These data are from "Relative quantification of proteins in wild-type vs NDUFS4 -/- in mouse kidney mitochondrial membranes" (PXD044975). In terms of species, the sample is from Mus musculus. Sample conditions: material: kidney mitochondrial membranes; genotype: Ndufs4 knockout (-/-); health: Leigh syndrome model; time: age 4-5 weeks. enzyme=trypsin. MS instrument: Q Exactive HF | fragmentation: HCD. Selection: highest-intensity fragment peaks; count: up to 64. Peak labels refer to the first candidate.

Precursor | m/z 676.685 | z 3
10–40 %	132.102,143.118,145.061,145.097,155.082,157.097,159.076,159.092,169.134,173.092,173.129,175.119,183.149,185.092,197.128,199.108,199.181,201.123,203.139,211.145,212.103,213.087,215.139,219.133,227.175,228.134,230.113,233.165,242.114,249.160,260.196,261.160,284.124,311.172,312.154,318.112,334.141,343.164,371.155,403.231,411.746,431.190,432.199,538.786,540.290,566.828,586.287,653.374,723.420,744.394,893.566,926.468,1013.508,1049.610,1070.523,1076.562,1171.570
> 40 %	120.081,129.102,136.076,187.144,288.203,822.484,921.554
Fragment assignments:
- 120.081: immonium F
- 157.097: a2
- 175.119: y1
- 185.092: b2
- 242.114: b3
- 284.124: internal-PGE
- 288.203: y2
- 334.141: internal-GEF
- 343.164: a4
- 371.155: b4
- 403.231: y3
- 431.190: internal-PGEF
- 540.290: y4
- 586.287: y11^2+
- 653.374: y5
- 744.394: b7
- 926.468: y8
- 1013.508: y9
- 1070.523: y10
- 1171.570: y11
Shortlist:
1. SPGEFLLITGSGSELHDLR | 99%
Modified residues: none; Formula: C89H142N24O30; Calculated monoisotopic mass: 2027.0324 Da; Share of listed intensity explained: 34%; Cleavages seen: 13 of 18; Taxon: Mus musculus; Stretches of unproven order: S1-P2, F5-L7, G12-E14